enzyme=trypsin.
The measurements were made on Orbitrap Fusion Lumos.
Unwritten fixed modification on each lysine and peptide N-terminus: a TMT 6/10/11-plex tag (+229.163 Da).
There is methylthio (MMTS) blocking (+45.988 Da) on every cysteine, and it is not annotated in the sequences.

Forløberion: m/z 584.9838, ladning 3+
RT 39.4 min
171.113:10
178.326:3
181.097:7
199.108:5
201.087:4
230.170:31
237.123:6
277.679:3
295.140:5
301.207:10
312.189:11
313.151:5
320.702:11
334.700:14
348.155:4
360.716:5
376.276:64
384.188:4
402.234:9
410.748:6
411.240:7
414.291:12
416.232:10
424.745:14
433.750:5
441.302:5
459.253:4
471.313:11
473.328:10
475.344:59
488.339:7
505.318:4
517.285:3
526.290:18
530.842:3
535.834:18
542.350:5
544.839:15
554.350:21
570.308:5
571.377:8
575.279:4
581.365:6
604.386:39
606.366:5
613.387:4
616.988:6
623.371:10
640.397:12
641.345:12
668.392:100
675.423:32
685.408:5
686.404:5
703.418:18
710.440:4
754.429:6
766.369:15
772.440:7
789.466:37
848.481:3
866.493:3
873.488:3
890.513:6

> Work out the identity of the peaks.
376.276 is y(1)+ +K, 475.344 is y(2)+ +V, 604.386 is y(3)+ +E, 675.423 is y(4)+ +A, 789.466 is y(5)+ +N, 890.513 is y(6)+ +T, 301.207 is b(1)+ +A, 414.291 is b(2)+ +L, 471.313 is b(3)+ +G, 766.369 is b(5)+ +T[+79.9663]N, 772.440 is y(5)-NH3+, 873.488 is y(6)-NH3+, 554.350 is b(4)-H3PO4+, 668.392 is b(5)-H3PO4+, 866.493 is b(7)-H3PO4+, 171.113 is internal LG, 181.097 is internal PT-H2O, 199.108 is internal PT, 201.087 is internal AE, 295.140 is internal NPT-H2O, 313.151 is internal NPT, 384.188 is internal PTNA, 230.170 is tag ion

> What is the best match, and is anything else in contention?
* ALGT[+79.9663]NPTNAEVK | very strong, 99%